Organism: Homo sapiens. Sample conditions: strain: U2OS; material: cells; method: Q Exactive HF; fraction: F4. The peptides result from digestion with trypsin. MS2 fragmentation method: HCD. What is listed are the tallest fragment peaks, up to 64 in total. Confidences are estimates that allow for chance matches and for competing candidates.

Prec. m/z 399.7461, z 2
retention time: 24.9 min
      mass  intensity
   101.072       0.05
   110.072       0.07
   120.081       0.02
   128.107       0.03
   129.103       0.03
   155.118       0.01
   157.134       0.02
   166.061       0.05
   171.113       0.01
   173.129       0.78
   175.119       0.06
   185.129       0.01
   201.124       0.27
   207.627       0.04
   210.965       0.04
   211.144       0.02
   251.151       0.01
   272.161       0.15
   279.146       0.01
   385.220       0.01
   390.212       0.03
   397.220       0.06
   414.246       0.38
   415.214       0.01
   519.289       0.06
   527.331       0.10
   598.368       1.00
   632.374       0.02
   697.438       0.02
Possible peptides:
1) TVALPAAR (confidence 0.99)
Monoisotopic mass: 797.4759 Da | Precursor mass error: +2.1 ppm | Backbone bonds with an ion: 5 of 7 | From protein: Sterile alpha motif domain-containing protein 11 (SAMD11, Q96NU1) | Protein positions: 34-41 | Organism: Homo sapiens | Observed mass: 797.478 Da
Fragment matches: 157.134 AL-28 internal, 171.113 VA internal, 173.129 a2, 175.119 y1, 185.129 AL internal, 201.124 b2, 207.627 y4(2+), 211.144 LP internal, 272.161 b3, 397.220 y4-17, 414.246 y4, 527.331 y5, 598.368 y6, 697.438 y7